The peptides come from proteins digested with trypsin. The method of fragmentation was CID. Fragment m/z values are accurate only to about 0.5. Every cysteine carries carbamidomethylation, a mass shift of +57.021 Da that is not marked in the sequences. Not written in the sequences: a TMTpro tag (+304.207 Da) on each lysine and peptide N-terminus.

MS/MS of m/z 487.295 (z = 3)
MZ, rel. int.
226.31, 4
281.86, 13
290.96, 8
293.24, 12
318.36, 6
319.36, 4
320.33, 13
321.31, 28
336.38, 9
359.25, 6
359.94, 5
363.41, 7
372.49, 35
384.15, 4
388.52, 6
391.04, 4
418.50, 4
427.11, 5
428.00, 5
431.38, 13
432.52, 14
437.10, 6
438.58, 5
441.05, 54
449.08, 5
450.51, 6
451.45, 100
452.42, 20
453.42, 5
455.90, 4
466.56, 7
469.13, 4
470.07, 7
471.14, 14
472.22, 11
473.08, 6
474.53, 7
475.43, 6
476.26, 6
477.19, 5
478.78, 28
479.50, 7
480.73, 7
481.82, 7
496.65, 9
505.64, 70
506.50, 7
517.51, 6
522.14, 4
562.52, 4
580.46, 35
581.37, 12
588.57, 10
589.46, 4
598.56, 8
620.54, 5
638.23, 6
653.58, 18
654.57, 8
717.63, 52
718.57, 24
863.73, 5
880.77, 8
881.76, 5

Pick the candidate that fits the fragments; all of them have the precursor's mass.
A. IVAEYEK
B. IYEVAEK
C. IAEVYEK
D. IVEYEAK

It's A: IVAEYEK.

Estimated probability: 99%
Peak identities: 372.49 (y3²⁺); 418.50 (b1); 441.05 (b5²⁺); 451.45 (y1); 452.42 (y1 M+1); 496.65 (b6-H2O²⁺); 505.64 (b6²⁺); 517.51 (b2); 562.52 (y2-H2O); 580.46 (y2); 581.37 (y2 M+1); 588.57 (b3); 589.46 (b3 M+1); 717.63 (b4); 718.57 (b4 M+1); 880.77 (b5); 881.76 (b5 M+1)